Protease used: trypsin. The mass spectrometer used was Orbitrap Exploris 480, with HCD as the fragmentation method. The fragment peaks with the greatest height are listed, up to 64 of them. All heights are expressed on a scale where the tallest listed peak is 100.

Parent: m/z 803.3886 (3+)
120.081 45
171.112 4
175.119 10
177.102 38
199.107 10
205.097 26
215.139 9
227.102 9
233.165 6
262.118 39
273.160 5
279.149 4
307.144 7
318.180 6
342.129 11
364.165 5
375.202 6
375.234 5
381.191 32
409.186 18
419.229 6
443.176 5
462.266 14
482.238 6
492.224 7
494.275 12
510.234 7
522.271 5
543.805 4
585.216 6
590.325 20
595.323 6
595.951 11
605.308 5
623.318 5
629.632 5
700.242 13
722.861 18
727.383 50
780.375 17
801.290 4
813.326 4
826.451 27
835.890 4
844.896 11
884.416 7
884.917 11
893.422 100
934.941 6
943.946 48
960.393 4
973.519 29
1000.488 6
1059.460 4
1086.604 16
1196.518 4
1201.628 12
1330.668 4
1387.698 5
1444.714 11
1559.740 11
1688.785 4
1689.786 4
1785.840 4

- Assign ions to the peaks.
  175.119 -> y1 +R | 375.234 -> y3 +SI | 462.266 -> y4 +S | 590.325 -> y5 +Q | 727.383 -> y6 +H | 826.451 -> y7 +V | 973.519 -> y8 +F | 1086.604 -> y9 +L | 543.805 -> y9 2+ | 1201.628 -> y10 +D | 1330.668 -> y11 +E | 1387.698 -> y12 +G | 1444.714 -> y13 +G | 722.861 -> y13 2+ | 1559.740 -> y14 +D | 780.375 -> y14 2+ | 1688.785 -> y15 +E | 844.896 -> y15 2+ | 1785.840 -> y16 +P | 893.422 -> y16 2+ | 943.946 -> y17 2+ +T | 1000.488 -> y18 2+ +I | 205.097 -> b2 +GF | 262.118 -> b3 +G | 409.186 -> b4 +F | 522.271 -> b5 +I | 623.318 -> b6 +T | 835.890 -> y15-H2O 2+ | 884.416 -> y16-H2O 2+ | 884.917 -> y16-NH3 2+ | 934.941 -> y17-H2O 2+ | 605.308 -> b6-H2O | 177.102 -> a2 | 381.191 -> a4 | 494.275 -> a5 | 595.323 -> a6 | 171.112 -> int. TP-CO | 199.107 -> int. TP | 215.139 -> int. IT | 227.102 -> int. PE | 318.180 -> int. GFI | 342.129 -> int. PED | 419.229 -> int. GFIT | 443.176 -> int. TPED | 585.216 -> int. PEDGGE | 120.081 -> Imm-F | 1689.786 -> y15 isotope

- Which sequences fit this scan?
  GFGFITPEDGGEDLFVHQSSIR - confident

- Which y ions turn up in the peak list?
  y1, y3, y4, y5, y6, y7, y8, y9, y10, y11, y12, y13, y14, y15, y16, y17 and y18.

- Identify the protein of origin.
  (rape) hypothetical protein (DARMORV10_A07P11840.1, A0A816YKA3, Brassica napus), residues 24 to 45 (other genes whose proteins hold it: 1).

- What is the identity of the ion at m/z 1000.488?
  m/z 1000.488, ion y18 2+, the last 18 residues (ITPEDGGEDLFVHQSSIR), charge 2+.

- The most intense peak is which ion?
  Peak m/z 893.422 -> y16 2+: the last 16 residues (PEDGGEDLFVHQSSIR), charge 2+.